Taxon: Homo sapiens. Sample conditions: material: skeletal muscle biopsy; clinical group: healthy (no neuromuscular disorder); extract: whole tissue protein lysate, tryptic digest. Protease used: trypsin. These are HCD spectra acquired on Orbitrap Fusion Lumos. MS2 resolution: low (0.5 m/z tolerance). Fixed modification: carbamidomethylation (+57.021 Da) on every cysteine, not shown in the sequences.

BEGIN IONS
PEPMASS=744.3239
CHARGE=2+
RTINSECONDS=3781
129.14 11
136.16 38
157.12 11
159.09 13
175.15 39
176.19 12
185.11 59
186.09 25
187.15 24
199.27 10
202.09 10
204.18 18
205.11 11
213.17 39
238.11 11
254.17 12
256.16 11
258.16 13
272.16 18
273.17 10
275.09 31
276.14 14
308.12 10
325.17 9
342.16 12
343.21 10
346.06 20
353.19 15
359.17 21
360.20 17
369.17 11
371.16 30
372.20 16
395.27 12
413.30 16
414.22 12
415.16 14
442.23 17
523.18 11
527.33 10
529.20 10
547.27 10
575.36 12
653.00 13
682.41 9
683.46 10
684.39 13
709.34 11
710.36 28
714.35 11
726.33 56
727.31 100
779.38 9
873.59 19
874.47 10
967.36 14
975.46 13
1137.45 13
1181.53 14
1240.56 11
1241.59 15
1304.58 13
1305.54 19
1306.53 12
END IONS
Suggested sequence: [Formyl]-DMASNYKELGFQG
Estimated probability: 0.40
Competing matches: something unlisted 0.60
Observed mass: 1486.633 Da
Interpreted peaks: y2 = 204.18, b2 = 275.09, b3 = 346.06, b5 = 547.27, b6 = 710.36, b8 = 967.36, b10 = 1137.45, b4-H2O = 415.16, b5-H2O = 529.20, imm Y = 136.16